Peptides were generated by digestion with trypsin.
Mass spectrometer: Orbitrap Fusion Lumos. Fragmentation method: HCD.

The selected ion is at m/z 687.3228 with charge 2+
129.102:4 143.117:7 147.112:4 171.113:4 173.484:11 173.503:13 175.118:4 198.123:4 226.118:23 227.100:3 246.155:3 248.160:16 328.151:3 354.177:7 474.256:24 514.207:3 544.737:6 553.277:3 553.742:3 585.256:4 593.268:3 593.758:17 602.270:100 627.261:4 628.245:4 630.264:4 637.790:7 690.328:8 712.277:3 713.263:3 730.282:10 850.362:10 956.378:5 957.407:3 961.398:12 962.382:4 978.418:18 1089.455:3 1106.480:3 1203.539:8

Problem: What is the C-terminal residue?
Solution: K, lysine.

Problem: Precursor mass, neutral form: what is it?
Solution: Neutral mass: 1372.631 Da; formula: (m/z − 1.00728) × 2.

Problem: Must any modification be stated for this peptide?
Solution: Yes. Present: carbamidomethylation on C6.

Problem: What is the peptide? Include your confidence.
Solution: VAPQQC(cam)SEPETK
Chance of being right: 0.99

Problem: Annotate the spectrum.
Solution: 602.270 y(10)^2+, 474.256 y(4), 226.118 int(PQ), 978.418 y(8), 593.758 y(10)-NH3^2+, 248.160 y(2), 961.398 y(8)-NH3, 730.282 int(PQQC(cam)SE), 850.362 y(7), 690.328 y(6), 1203.539 y(10), 354.177 int(PQQ), 637.790 y(11)^2+, 143.117 a(2), 544.737 y(9)-H2O^2+, 129.102 y(1)-H2O, 171.113 b(2), 147.112 y(1), 198.123 int(PQ-CO), 1106.480 y(9), 593.268 y(10)-H2O^2+, 1089.455 y(9)-NH3, 514.207 int(PQQC(cam)), 553.742 y(9)^2+, 227.100 int(EP), 328.151 int(PET)

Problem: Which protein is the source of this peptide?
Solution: Rab-like protein 6 (Rabl6, Q5U3K5), residues 496 to 507.

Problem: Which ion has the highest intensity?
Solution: m/z 602.270: y(10)^2+, the last 10 residues (PQQCSEPETK), charge 2+.